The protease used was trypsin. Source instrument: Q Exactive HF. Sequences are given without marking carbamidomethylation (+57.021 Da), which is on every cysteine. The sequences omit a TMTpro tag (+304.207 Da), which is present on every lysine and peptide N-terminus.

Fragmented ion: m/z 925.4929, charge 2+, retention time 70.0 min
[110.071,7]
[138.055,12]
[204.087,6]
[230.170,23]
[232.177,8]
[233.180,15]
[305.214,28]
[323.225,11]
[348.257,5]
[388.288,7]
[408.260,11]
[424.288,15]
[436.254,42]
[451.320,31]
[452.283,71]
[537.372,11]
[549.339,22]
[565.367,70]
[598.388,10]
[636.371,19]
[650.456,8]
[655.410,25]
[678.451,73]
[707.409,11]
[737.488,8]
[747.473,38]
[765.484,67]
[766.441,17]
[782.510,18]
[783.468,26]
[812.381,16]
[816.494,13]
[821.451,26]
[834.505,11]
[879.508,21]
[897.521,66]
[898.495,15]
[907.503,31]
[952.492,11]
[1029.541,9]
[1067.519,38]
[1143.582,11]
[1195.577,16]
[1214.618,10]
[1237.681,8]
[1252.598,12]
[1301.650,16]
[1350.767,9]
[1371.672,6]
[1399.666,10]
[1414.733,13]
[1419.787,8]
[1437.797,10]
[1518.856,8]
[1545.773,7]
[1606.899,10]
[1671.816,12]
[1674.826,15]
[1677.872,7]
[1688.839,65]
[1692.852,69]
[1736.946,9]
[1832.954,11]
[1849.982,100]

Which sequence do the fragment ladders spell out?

Converting the precursor at m/z 925.4929 (2+) to neutral mass gives 1848.971 Da.

The y series goes from the C-terminus, and its starting value is water plus a proton (19.018):
y1 451.320: +432.302 = K(+304.21)
y2 598.388: +147.068 = F
y3 655.410: +57.022 = G
y4 783.468: +128.058 = Q
y5 898.495: +115.027 = D
y6 1029.541: +131.046 = M
y7 1143.582: +114.041 = N
y8 1214.618: +71.036 = A
y9 1301.650: +87.032 = S
y10 1414.733: +113.083 = L/I
Remainder from the last y ion to MH+: 435.25 = M with the terminal +304.21

b series, read from the N-terminus, starting from a proton (1.007):
b1 436.254: +435.247 = M with the terminal +304.21
b2 549.339: +113.085 = L/I
b3 636.371: +87.032 = S
b4 707.409: +71.038 = A
b5 821.451: +114.042 = N
b6 952.492: +131.041 = M
b7 1067.519: +115.027 = D
b8 1195.577: +128.058 = Q
b9 1252.598: +57.021 = G
b10 1399.666: +147.068 = F
From the end of the b ladder to the whole peptide (MH+, less water): 432.30 = K(+304.21)

Calculated mass 1848.972 Da; matched peptide MLSANMDQGFK. Caveat: nothing in these steps tells L from I.

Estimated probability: 99%
Assignments:
  1849.982 p+
  436.254 b1+
  1067.519 b7+
  451.320 y1+
  305.214 tag ion
  783.468 y4+
  821.451 b5+
  655.410 y3+
  549.339 b2+
  636.371 b3+
  766.441 y4-NH3+
  1195.577 b8+
  1301.650 y9+
  898.495 y5+
  1414.733 y10+
  1252.598 b9+
  952.492 b6+
  707.409 b4+
  1143.582 y7+
  408.260 a1+
  598.388 y2+
  1399.666 b10+
  1214.618 y8+
  1029.541 y6+
  1371.672 a10+